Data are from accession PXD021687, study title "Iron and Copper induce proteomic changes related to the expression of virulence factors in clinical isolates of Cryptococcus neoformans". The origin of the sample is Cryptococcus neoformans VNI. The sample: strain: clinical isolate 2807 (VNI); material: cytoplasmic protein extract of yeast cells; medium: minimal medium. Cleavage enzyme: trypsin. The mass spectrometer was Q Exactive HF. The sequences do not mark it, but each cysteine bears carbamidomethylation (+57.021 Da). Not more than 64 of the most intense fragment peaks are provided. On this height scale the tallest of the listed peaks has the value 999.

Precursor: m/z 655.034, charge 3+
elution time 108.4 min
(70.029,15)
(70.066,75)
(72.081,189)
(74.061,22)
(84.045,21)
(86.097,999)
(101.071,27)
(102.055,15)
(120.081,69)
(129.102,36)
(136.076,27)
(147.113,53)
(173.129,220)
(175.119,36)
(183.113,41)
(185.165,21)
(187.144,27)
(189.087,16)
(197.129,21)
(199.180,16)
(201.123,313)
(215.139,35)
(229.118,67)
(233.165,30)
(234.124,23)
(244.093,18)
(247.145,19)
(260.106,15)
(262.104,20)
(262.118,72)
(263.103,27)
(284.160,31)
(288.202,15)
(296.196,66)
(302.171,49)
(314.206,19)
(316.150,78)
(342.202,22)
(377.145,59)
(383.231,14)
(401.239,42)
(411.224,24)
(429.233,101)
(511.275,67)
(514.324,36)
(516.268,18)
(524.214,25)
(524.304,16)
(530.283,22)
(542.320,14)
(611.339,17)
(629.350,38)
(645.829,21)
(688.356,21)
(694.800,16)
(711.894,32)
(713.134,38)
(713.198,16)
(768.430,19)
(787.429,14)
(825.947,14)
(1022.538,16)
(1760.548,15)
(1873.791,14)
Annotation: {"70.07": "imm P", "72.08": "imm V", "74.06": "y1²⁺", "86.10": "imm L/I", "129.10": "y1-H2O", "147.11": "y1", "173.13": "a2", "183.11": "b2-H2O", "187.14": "internal TL-CO", "189.09": "internal ST", "197.13": "internal VP", "201.12": "b2", "215.14": "internal TL", "229.12": "internal LD", "284.16": "internal LST-H2O", "296.20": "b3-H2O", "302.17": "internal LST", "314.21": "b3", "316.15": "internal SLD", "342.20": "internal LDL", "401.24": "a4", "411.22": "b4-H2O", "429.23": "b4", "511.28": "y10²⁺", "514.32": "a5", "524.30": "b5-H2O", "542.32": "b5", "611.34": "b6-H2O", "629.35": "b6", "688.36": "y7", "787.43": "y8"}
Match: LSLDLSTLVPHVSGPNSVK, probability 99%
Modifications: none
Calculated mass: 1962.0786 Da
Share of listed intensity explained: 77%
Bond coverage: 9 of 18
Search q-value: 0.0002
Protein: Homoaconitase, mitochondrial (CNAG_02565, J9VIU5)
Location: 321-339
Protein's organism: Cryptococcus neoformans
Stretches of unproven order: L1-S2, T7-V9, P10-H11, S13-V18